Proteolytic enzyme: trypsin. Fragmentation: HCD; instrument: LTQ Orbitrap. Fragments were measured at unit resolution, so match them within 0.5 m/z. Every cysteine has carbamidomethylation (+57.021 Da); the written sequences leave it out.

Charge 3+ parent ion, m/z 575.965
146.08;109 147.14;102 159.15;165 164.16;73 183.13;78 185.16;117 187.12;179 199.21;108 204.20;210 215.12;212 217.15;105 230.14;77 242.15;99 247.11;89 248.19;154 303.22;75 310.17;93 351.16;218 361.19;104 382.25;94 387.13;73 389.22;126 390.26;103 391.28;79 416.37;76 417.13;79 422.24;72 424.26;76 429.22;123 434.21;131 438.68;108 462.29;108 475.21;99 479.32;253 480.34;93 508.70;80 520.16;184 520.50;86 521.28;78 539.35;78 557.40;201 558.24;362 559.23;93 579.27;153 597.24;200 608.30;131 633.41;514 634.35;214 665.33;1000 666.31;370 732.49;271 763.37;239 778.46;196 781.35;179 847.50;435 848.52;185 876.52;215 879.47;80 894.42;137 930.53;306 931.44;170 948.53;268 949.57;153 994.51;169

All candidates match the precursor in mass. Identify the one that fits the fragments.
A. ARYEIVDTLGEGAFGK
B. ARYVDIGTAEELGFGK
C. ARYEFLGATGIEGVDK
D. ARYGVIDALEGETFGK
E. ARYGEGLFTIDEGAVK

Best fit: A
A count of matched b and y ions gives 19 for A, 9 for B, 6 for C, 5 for D and 6 for E.

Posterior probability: 99%
Assignments: y(1) (147.14), y(2) (204.20), y(3) (351.16), y(4) (422.24), y(5) (479.32), y(6) (608.30), y(7) (665.33), y(8) (778.46), y(9) (879.47), y(10) (994.51), b(3) (391.28), b(5) (633.41), b(6) (732.49), b(7) (847.50), b(7)^2+ (424.26), b(8) (948.53), y(5)-NH3 (462.29), b(8)-H2O (930.53), y(5) iso1 (480.34), b(5) iso1 (634.35), y(7) iso1 (666.31), b(7) iso1 (848.52), b(8)-H2O iso1 (931.44), b(8) iso1 (949.57)